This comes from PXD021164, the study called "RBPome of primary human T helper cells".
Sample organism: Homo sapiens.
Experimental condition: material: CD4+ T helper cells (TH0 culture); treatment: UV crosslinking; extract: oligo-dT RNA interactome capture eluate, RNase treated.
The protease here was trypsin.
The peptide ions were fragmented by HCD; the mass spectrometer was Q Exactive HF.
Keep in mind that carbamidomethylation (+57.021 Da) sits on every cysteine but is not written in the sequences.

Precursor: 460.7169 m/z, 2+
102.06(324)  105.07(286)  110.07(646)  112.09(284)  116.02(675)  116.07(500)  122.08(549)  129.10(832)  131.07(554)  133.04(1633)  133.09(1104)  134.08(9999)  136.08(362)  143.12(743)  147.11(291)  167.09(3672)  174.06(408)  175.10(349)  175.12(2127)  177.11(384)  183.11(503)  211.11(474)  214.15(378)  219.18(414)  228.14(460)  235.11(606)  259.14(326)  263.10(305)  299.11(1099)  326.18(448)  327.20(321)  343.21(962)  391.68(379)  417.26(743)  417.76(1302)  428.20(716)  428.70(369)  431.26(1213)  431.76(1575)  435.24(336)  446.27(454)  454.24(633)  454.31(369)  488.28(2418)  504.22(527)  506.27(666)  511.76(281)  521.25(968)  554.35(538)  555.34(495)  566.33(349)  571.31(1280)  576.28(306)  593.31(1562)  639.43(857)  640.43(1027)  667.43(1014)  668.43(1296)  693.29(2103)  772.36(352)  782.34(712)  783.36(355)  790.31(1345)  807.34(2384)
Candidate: INGDW(+31.99)QR
Est. probability: 90%
Mods: dioxidation on W5
Elemental formula: C38H57N13O14
Calculated mass: 919.4148 Da
Mass error: +4.8 ppm
Intensity explained: 18%
Bond coverage: 4 of 6
Protein's organism: Homo sapiens
Precursor neutral mass: 919.419 Da
Order taken from the database: G3-D4, W5-Q6
Peak labels: 112.09 immonium R-NH3 | 175.12 y1 | 211.11 b2-NH3 | 228.14 b2 | 504.22 y3-NH3 | 521.25 y3 | 693.29 y5 | 790.31 y6-NH3 | 807.34 y6